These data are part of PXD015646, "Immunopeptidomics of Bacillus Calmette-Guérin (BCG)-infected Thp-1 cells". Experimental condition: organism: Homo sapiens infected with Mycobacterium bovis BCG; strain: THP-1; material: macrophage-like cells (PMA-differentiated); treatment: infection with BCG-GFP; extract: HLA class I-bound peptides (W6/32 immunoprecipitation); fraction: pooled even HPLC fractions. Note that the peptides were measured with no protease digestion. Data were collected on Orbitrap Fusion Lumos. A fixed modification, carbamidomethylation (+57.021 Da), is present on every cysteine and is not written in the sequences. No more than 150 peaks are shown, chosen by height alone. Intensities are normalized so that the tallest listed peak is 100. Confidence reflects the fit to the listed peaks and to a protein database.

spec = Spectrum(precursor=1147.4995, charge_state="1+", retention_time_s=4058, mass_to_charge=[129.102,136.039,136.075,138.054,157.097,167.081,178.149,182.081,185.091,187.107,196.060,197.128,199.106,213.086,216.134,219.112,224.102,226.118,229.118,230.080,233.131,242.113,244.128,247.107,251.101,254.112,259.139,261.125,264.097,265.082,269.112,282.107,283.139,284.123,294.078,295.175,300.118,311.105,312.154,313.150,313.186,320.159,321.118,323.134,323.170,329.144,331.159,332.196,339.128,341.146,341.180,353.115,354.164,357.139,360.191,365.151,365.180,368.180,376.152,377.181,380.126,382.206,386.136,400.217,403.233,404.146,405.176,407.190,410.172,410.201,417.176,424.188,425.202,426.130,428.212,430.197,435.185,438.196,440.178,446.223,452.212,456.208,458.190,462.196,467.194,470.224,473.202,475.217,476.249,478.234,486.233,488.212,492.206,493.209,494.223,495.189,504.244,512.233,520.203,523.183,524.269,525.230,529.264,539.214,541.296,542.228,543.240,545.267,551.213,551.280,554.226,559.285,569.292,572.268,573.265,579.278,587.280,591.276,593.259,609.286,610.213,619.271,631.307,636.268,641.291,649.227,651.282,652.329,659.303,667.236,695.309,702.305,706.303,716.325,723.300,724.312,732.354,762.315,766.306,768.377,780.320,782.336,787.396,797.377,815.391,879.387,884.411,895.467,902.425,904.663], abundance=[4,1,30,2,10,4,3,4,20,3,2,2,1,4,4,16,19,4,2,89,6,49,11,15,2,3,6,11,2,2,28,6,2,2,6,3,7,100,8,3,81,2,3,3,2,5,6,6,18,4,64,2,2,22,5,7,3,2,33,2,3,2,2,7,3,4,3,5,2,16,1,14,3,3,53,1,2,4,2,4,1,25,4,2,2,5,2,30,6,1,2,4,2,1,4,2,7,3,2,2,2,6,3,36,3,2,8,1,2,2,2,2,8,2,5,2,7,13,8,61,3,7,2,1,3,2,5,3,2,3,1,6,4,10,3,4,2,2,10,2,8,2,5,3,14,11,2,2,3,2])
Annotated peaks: 182.081 y1+ +Y | 269.112 y2+ +S | 368.180 y3+ +V | 425.202 y4+ +G | 512.233 y5+ +S | 609.286 y6+ +P | 724.312 y7+ +D | 311.105 b2+ +YM[+15.9949] | 424.188 b3+ +I | 539.214 b4+ +D | 636.268 b5+ +P | 723.300 b6+ +S | 780.320 b7+ +G | 879.387 b8+ +V | 251.101 y2-H2O+ | 407.190 y4-H2O+ | 494.223 y5-H2O+ | 591.276 y6-H2O+ | 706.303 y7-H2O+ | 247.107 b2-CH4SO+ | 360.191 b3-CH4SO+ | 475.217 b4-CH4SO+ | 572.268 b5-CH4SO+ | 659.303 b6-CH4SO+ | 716.325 b7-CH4SO+ | 762.315 b7-H2O+ | 815.391 b8-CH4SO+ | 902.425 b9-CH4SO+ | 695.309 a6+ | 224.102 internal PSG-H2O | 226.118 internal SGV-H2O | 242.113 internal PSG | 244.128 internal SGV | 282.107 internal DPS-H2O | 300.118 internal DPS | 331.159 internal SGVS | 341.180 internal PSGV | 357.139 internal DPSG | 376.152 internal M[+15.9949]ID | 428.212 internal PSGVS | 473.202 internal M[+15.9949]IDP | 136.075 immonium Y
Candidate: YM[+15.9949]IDPSGVSY
Posterior probability: 0.99
Theoretical neutral mass: 1146.4903 Da
Precursor error: +1.7 ppm
Explained intensity: 53%
Backbone bonds with an ion: 8 of 9
Precursor neutral mass: 1146.492 Da
Residues the ladder does not order: Y1-M2